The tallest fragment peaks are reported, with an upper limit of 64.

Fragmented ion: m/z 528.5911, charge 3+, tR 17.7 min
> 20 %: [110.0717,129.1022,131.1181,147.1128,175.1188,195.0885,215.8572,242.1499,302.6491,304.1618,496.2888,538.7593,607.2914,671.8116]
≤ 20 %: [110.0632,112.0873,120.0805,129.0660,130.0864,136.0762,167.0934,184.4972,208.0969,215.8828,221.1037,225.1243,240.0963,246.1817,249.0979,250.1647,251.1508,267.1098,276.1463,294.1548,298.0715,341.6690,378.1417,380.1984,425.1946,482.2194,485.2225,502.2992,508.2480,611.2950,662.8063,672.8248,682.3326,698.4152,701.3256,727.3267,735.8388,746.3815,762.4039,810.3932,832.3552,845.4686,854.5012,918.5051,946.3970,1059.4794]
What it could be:
1. LQEHLNMEREER	almost certain
Molecular formula: C64H106N22O23S
Theoretical neutral mass: 1582.7522 Da
Precursor mass error: -0.5 ppm
Matched intensity: 47%
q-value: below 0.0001
Organism: Echinococcus multilocularis
Neutral mass: 1582.751 Da
Assignments:
m/z 110.0717: immonium H
m/z 112.0873: immonium R-NH3
m/z 175.1188: y(1)
m/z 208.0969: y(3)-H2O++
m/z 225.1243: b(2)-NH3
m/z 242.1499: b(2)
m/z 249.0979: internal-EH-H2O
m/z 251.1508: internal-HL
m/z 267.1098: internal-EH
m/z 304.1618: y(2)
m/z 425.1946: y(6)++
m/z 482.2194: y(7)++
m/z 508.2480: b(4)
m/z 538.7593: y(8)++
m/z 607.2914: y(9)++
m/z 662.8063: y(10)-H2O++
m/z 671.8116: y(10)++
m/z 701.3256: y(5)-NH3
m/z 727.3267: y(11)-NH3++
m/z 735.8388: y(11)++
m/z 832.3552: y(6)-NH3
m/z 946.3970: y(7)-NH3
m/z 1059.4794: y(8)-NH3
Probably mixed in: HGVM[Oxidation]IGAQVK, 2+, precursor 528.29. Ions: y(1) 147.1128, b(2) 195.0885, y(2) 246.1817, b(3) 294.1548, y(5) 502.2992, b(6) 611.2950, b(7) 682.3326, b(8) 810.3932, y(9) 918.5051

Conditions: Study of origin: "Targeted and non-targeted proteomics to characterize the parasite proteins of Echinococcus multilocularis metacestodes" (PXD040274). The sample analysed here came from Echinococcus multilocularis. Sample conditions: material: metacestode vesicle tissue; method: nanoLC C18, Q Exactive, data-dependent label-free. The proteins underwent trypsin digestion. The peptide ions were fragmented by HCD.